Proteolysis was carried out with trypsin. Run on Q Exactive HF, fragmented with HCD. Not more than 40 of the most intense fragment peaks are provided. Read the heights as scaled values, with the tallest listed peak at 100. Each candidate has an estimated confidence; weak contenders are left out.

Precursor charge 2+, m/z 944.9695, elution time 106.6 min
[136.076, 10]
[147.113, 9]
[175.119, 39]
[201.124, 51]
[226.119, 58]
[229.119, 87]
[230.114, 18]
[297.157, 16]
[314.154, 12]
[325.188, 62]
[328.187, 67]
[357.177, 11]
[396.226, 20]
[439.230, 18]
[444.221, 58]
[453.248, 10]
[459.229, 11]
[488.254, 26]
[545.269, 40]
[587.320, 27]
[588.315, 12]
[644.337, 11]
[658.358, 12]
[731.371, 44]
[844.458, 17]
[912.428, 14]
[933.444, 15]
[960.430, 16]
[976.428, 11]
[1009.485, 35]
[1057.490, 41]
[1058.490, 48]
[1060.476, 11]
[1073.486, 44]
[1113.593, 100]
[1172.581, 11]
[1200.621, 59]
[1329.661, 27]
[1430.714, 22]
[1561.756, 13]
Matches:
1) DIVMTQ[+0.9840]SPATLSVTPGDR, firm
Modifications: deamidation on Q6
Chemical formula: C79H133N21O30S
Calculated monoisotopic mass: 1887.9248 Da
Matched intensity: 54%
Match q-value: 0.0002
Residues the ladder does not order: D1-I2, P8-T10, P15-D17
Fragment ions: y11 (1113.593), b2 (229.119), b3 (328.187), y12 (1200.621), y4 (444.221), a2 (201.124), y7 (731.371), y5 (545.269), y1 (175.119), y13 (1329.661), y14 (1430.714), y8 (844.458), y15 (1561.756), b4 (459.229), y6 (644.337), internal-SPAT (357.177)